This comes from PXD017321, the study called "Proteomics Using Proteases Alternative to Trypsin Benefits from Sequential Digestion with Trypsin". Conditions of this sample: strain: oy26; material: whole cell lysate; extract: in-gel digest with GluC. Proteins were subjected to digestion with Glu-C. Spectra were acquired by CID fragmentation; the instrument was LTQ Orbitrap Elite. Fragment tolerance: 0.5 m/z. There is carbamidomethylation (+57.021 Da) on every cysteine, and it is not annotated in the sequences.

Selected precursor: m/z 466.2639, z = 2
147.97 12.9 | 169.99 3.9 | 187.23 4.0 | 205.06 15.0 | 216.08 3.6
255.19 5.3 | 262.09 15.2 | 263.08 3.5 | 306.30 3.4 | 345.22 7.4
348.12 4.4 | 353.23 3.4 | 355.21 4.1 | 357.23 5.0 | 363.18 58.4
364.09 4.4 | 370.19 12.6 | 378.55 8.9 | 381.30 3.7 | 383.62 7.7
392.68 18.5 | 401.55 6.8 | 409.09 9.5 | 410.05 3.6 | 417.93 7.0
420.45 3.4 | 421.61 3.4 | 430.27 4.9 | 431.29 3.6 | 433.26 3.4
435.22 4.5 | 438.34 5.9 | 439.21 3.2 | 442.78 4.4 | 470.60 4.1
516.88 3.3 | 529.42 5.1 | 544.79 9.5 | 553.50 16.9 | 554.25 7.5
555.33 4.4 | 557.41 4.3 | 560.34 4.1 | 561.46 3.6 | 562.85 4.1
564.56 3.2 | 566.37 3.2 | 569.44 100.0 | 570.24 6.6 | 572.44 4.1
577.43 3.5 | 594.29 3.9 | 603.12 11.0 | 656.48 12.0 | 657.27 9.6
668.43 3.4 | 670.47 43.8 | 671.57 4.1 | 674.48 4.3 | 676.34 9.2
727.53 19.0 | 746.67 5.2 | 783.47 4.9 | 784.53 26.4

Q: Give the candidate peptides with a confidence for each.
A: RLSLVTGGE
P(correct): 99%

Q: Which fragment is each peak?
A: 569.44 b5, 363.18 y4, 670.47 b6, 784.53 b8, 727.53 b7, 262.09 y3, 205.06 y2, 147.97 y1, 345.22 y4-H2O, 570.24 b5 13C, 357.23 b3, 364.09 y4 13C, 557.41 y6-H2O, 671.57 b6 13C

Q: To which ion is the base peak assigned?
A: The ion observed at m/z 569.44 is b5. It represents the first 5 residues (RLSLV), charge 1+.

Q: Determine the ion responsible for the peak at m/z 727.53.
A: mz=727.53; ion=b7; description=the first 7 residues (RLSLVTG), charge 1+

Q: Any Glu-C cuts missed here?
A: Count: 0.

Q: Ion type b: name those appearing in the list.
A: b3, b5, b6, b7 and b8.